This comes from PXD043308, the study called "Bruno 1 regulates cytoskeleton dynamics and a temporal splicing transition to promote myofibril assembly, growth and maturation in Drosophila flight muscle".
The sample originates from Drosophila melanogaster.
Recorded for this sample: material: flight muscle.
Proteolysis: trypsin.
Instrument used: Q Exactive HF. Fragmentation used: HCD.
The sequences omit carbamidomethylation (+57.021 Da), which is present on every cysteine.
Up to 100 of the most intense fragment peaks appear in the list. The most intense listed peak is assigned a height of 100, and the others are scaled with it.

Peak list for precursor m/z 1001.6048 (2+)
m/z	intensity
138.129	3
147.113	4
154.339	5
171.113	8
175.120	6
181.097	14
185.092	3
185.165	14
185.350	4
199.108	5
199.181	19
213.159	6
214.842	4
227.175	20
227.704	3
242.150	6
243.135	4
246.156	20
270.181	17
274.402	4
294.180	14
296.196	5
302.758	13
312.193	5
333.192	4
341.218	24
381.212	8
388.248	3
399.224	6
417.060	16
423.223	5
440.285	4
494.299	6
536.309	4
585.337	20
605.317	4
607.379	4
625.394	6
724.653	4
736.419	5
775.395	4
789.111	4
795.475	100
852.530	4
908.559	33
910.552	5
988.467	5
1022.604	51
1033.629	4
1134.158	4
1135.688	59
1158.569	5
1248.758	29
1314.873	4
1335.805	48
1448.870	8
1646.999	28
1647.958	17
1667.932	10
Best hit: ILEPTLSILNLPLPIEAR [0.99]
Intensity explained: 66%
Bond coverage: 10 of 17
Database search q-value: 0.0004
Source protein: Uninflatable, isoform C (uif, E1JHA6)
Protein positions: 938-955
Order not fixed by the main ion series: P4-L6, S7-I8, P12-L13, P14-E16
What each peak is: 175.120 y1 +R; 246.156 y2 +A; 585.337 y5 +PIE; 795.475 y7 +PL; 908.559 y8 +L; 1022.604 y9 +N; 1135.688 y10 +L; 1335.805 y12 +SI; 1646.999 y15 +PTL; 227.175 b2 +IL; 536.309 b5-H2O; 736.419 b7-H2O; 199.181 a2; 171.113 int PT-CO; 181.097 int PT-H2O; 199.108 int PT; 243.135 int LE; 294.180 int PTL-H2O; 312.193 int PTL; 341.218 int ILN; 399.224 int PTLS; 625.394 int PTLSIL